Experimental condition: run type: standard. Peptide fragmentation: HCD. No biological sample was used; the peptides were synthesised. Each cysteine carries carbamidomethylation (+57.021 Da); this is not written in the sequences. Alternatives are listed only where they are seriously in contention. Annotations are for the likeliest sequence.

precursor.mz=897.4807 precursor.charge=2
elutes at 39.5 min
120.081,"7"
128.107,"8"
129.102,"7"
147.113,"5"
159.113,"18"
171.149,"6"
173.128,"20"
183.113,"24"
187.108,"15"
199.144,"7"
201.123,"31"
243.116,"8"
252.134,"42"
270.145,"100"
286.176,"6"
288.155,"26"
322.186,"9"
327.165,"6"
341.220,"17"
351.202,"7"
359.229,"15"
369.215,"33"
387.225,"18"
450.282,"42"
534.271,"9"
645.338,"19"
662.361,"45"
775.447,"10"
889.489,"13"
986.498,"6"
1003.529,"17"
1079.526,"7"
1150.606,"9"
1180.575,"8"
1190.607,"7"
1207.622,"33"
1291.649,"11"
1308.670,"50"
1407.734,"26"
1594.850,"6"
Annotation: 147.11 [y1]; 450.28 [y3]; 662.36 [y5]; 775.45 [y6]; 889.49 [y7]; 1003.53 [y8]; 1150.61 [y9]; 1207.62 [y10]; 1308.67 [y11]; 1407.73 [y12]; 201.12 [b2]; 288.16 [b3]; 387.23 [b4]; 129.10 [y1-H2O]; 645.34 [y5-NH3]; 986.50 [y8-NH3]; 1291.65 [y11-NH3]; 183.11 [b2-H2O]; 270.15 [b3-H2O]; 369.22 [b4-H2O]; 173.13 [a2]; 359.23 [a4]; 159.11 [int SV-CO]; 171.15 [int VV-CO]; 187.11 [int SV]; 199.14 [int VV]; 286.18 [int SVV]; 120.08 [imm. F]
Shortlist:
1. VTSVVTGFNNLPDRFK (prob. 99%)
Mods: none
Formula: C81H128N22O24
Monoisotopic mass: 1792.9472 Da
Bonds covered: 12 of 15
Neutral mass: 1792.947 Da
Order taken from the database: V1-T2, P12-D13, R14-F15